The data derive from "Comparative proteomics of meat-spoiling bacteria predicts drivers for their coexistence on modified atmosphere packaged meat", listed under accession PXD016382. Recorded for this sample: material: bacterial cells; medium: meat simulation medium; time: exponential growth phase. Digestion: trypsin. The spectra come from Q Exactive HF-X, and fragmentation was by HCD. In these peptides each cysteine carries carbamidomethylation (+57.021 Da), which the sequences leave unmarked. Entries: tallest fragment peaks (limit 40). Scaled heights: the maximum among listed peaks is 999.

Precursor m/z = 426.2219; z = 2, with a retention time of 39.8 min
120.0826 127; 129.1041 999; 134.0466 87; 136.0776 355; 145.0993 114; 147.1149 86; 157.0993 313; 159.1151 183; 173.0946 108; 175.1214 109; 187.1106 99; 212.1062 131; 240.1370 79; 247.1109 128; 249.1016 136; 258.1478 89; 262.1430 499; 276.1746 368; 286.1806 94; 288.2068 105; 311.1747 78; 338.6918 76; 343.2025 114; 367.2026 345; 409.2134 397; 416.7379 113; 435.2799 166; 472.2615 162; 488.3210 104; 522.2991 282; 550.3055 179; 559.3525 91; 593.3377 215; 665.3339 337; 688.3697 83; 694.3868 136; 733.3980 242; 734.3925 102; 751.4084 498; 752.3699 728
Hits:
  VSDDFLR: 99%
Modifications: none
Precursor mass error: +12.6 ppm
Share of listed intensity explained: 23%
Bonds covered: 6 of 6
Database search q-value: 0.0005
Measured neutral mass: 850.429 Da
Order taken from the database: none
Annotated peaks:
- 175.1214: y1
- 288.2068: y2
- 435.2799: y3
- 550.3055: y4
- 665.3339: y5
- 752.3699: y6
- 187.1106: b2
- 159.1151: a2
- 120.0826: Imm-F
Likely interfering peptide: VGTALFKD, charge 2, m/z 425.74; its peaks: y1 134.0466, b2 157.0993, b3 258.1478, y2 262.1430, y3 409.2134, y4 522.2991, y5 593.3377, y6 694.3868, y7 751.4084